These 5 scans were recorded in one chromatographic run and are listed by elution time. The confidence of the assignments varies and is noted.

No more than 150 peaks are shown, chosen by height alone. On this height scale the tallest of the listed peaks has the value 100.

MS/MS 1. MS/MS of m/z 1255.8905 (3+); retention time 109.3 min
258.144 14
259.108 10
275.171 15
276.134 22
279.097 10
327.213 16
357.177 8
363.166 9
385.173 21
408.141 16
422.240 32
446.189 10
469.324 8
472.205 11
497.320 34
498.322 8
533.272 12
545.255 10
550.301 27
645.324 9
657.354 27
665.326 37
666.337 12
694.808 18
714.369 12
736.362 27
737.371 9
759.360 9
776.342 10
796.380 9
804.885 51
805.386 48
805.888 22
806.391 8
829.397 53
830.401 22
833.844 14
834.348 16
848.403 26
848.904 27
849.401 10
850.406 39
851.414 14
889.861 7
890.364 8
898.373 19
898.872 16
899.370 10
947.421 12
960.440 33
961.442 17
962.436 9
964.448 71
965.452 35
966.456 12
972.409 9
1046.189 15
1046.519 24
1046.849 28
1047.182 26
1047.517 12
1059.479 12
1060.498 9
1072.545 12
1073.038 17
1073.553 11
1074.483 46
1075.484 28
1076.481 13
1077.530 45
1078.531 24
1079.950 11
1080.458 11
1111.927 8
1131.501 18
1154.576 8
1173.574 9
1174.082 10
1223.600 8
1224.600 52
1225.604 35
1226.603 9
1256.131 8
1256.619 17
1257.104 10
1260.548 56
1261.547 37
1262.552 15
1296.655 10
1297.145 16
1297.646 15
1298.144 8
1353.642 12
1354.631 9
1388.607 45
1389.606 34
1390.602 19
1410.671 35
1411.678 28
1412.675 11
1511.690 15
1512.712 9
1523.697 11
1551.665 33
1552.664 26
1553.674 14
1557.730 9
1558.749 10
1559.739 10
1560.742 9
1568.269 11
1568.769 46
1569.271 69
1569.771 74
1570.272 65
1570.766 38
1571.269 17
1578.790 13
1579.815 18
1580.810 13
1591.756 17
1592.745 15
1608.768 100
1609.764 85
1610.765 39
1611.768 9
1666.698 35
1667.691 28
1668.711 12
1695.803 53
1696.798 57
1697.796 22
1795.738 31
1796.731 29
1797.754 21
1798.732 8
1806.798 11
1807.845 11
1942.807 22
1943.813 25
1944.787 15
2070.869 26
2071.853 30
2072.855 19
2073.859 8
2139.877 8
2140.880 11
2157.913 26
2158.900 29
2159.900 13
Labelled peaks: -
Top hit: unidentified

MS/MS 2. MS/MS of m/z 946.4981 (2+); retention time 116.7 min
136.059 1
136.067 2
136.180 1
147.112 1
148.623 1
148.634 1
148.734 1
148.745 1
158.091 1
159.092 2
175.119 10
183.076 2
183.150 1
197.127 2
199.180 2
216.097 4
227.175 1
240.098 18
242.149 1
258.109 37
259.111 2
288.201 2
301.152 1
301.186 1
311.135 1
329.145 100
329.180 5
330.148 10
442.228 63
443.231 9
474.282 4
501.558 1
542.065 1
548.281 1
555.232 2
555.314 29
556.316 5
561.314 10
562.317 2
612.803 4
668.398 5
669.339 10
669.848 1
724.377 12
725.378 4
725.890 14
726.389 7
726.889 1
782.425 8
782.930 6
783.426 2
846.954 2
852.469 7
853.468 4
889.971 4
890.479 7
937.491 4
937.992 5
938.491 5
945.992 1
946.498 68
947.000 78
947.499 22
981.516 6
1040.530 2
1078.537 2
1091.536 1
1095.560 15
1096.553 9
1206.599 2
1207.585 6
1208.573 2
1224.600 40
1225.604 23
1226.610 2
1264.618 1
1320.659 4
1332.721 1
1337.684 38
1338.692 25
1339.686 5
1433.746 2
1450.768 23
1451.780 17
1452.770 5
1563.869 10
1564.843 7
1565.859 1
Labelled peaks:
y(1)+: 147.112
y(10)+: 1337.684
y(10)++: 669.339
y(11)+: 1450.768
y(11)++: 725.890
y(12)+: 1563.869
y(12)++: 782.425
b(3)+: 329.145
b(4)+: 442.228
b(5)+: 555.314
y(5)-H2O+: 561.314
y(10)-NH3+: 1320.659
y(11)-NH3+: 1433.746
b(3)-H2O+: 311.135
a(3)+: 301.152
p-H2O++: 937.491
p++: 946.498
int LL-CO: 199.180
int LL: 227.175
int KTA: 301.186
W immonium: 159.092
b(3)+ iso1: 330.148
b(4)+ iso1: 443.231
b(5)+ iso1: 556.316
y(5)-H2O+ iso1: 562.317
y(11)++ iso1: 726.389
y(11)++ iso2: 726.889
y(12)++ iso1: 782.930
y(12)++ iso2: 783.426
p-H2O++ iso1: 937.992
p-H2O++ iso2: 938.491
p++ iso1: 947.000
p++ iso2: 947.499
y(10)+ iso1: 1338.692
y(10)+ iso2: 1339.686
y(11)+ iso1: 1451.780
Top hit: (carb)-DGLLLWC(cam)QRKTAPYK
Match confidence: 35%

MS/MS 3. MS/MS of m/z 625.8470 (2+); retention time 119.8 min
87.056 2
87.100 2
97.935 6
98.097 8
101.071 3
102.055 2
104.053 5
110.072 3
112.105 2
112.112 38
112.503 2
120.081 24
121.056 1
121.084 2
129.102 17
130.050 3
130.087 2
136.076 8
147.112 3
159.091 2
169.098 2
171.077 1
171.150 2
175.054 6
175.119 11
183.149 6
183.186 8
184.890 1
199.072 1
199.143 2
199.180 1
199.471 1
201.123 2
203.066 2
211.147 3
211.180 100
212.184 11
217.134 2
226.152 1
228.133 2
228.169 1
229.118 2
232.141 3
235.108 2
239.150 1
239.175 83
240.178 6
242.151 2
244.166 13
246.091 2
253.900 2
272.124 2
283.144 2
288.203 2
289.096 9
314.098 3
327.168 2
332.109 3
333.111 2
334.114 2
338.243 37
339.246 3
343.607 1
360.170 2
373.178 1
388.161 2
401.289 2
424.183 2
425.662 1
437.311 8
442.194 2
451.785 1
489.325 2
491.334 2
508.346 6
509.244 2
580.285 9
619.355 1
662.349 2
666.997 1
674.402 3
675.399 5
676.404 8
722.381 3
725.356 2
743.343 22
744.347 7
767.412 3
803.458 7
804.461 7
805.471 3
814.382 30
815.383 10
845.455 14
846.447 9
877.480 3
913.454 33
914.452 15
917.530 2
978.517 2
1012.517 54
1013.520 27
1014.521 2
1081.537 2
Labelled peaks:
y(1)+: 175.119
y(2)+: 232.141
y(4)+: 509.244
y(5)+: 580.285
y(6)+: 743.343
y(7)+: 814.382
y(8)+: 913.454
y(9)+: 1012.517
b(2)+: 239.175
b(3)+: 338.243
b(4)+: 437.311
b(5)+: 508.346
a(1)+: 98.097
a(2)+: 211.180
int VV-CO: 171.150
int VV: 199.143
int AY: 235.108
N immonium: 87.056
Y immonium: 136.076
a(2)+ iso1: 212.184
b(2)+ iso1: 240.178
b(3)+ iso1: 339.246
y(6)+ iso1: 744.347
y(7)+ iso1: 815.383
y(8)+ iso1: 914.452
y(9)+ iso1: 1013.520
y(9)+ iso2: 1014.521
Top hit: (+26)-VIVVAYANYGR
Match confidence: 85%

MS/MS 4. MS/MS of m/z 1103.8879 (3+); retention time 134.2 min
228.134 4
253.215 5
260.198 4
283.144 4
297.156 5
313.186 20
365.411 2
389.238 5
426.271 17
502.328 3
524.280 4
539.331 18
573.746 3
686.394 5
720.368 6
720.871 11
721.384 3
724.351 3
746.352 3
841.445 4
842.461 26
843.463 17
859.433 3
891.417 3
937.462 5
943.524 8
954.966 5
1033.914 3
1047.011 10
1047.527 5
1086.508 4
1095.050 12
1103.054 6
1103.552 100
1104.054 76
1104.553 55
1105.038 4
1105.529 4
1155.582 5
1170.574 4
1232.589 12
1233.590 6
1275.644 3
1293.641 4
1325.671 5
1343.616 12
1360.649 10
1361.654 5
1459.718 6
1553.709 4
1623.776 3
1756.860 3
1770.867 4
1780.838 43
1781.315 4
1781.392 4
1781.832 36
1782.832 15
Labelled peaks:
y(2)+: 260.198
y(3)+: 389.238
y(4)+: 502.328
y(7)+: 842.461
y(8)+: 943.524
y(10)+: 1232.589
y(11)+: 1360.649
y(12)+: 1459.718
b(7)+: 746.352
b(8)+: 859.433
b(11)+: 1155.582
y(9)-NH3+: 1086.508
y(11)-NH3+: 1343.616
y(16)-NH3++: 954.966
b(8)-H2O+: 841.445
int PQA: 297.156
int QAL: 313.186
int PQALN: 524.280
y(7)+ iso1: 843.463
y(10)+ iso1: 1233.590
y(11)+ iso1: 1361.654
Top hit: LVTTTDDLPQALNGVFYVQEC(cam)TPENLELK picked at isotope +2
Match confidence: 80%
Other candidates: LVTTTDDLPQALN(deam)GVFYVQEC(cam)TPENLELK picked at isotope +1 (prob. 5%)

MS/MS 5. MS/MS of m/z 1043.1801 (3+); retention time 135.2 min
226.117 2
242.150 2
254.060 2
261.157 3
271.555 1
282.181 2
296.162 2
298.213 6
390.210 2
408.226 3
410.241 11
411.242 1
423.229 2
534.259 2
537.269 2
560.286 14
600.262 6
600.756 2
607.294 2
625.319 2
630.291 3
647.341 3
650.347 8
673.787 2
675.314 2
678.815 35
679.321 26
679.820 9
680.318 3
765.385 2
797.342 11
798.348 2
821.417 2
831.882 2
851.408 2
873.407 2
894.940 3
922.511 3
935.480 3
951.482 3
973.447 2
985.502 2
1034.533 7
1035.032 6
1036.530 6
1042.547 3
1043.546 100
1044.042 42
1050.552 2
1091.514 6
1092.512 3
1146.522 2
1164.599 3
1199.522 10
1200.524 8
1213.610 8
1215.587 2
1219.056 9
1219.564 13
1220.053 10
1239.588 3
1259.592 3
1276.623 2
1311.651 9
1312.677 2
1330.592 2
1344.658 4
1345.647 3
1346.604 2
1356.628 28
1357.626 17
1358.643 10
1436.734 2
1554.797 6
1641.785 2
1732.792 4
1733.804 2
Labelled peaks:
y(5)+: 560.286
y(6)+: 675.314
y(11)++: 630.291
y(12)+: 1356.628
y(12)++: 678.815
b(9)+: 985.502
b(11)+: 1213.610
int PAL: 282.181
int PALQ: 410.241
int PALQ iso1: 411.242
y(12)++ iso1: 679.321
y(12)++ iso2: 679.820
y(12)++ iso3: 680.318
y(12)+ iso1: 1357.626
Top hit: LVGDPNLEFVEM(ox)PALQPPEVQMDPNMAK picked at isotope +2
Match confidence: 45%
Other candidates: LVGDPNLEFVEMP(ox)ALQPPEVQMDPNMAK picked at isotope +2 (prob. 15%)

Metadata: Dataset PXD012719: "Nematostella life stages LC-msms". Material from Nematostella vectensis was analysed. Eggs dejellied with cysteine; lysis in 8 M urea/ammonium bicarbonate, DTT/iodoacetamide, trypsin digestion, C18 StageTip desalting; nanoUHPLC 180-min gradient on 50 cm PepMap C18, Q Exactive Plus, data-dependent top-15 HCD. Protease for the digest: trypsin. The experiment used HCD for fragmentation.